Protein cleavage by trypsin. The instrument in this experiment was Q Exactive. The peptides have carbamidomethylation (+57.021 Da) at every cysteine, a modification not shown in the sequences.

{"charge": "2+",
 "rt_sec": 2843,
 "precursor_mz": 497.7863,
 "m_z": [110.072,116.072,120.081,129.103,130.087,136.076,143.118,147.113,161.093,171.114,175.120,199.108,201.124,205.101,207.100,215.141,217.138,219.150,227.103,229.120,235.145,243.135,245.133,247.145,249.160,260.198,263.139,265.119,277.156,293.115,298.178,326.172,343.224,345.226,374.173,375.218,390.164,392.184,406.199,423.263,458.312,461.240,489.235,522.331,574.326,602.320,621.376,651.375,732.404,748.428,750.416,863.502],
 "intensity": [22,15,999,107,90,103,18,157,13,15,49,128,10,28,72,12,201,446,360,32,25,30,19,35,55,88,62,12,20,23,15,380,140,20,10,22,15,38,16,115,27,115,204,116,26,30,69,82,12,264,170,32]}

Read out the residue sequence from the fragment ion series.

The neutral mass of the precursor (m/z 497.7863, 2+) is 993.558 Da.

For the y series, read from the C-terminus and start from water plus a proton (19.018):
y1 147.113: +128.095 = K
y2 260.198: +113.085 = L/I
y3 423.263: +163.065 = Y
y4 522.331: +99.068 = V
y5 651.375: +129.044 = E
y6 748.428: +97.053 = P
Between the last y ion and the whole peptide (MH+): 246.14 = possibly F + V

These singly charged ions give only part of the sequence: <246.14>PEVYLK. I and L are not distinguished.

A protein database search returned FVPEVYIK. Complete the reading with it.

FV accounts for the 246.14 gap (calc. 246.137).
Total: 993.554 Da calculated, 993.558 Da from the precursor.

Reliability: 0.99
Fragment ions:
* 147.113 = y1
* 260.198 = y2
* 423.263 = y3
* 522.331 = y4
* 651.375 = y5
* 748.428 = y6
* 247.145 = b2
* 129.103 = y1-18
* 130.087 = y1-17
* 219.150 = a2
* 199.108 = int PE-28
* 201.124 = int EV-28
* 227.103 = int PE
* 229.120 = int EV
* 235.145 = int VY-28
* 249.160 = int YI-28
* 263.139 = int VY
* 277.156 = int YI
* 326.172 = int VPE
* 374.173 = int EVY-18
* 392.184 = int EVY
* 489.235 = int PEVY
* 602.320 = int PEVYI
* 120.081 = F immonium
* 136.076 = Y immonium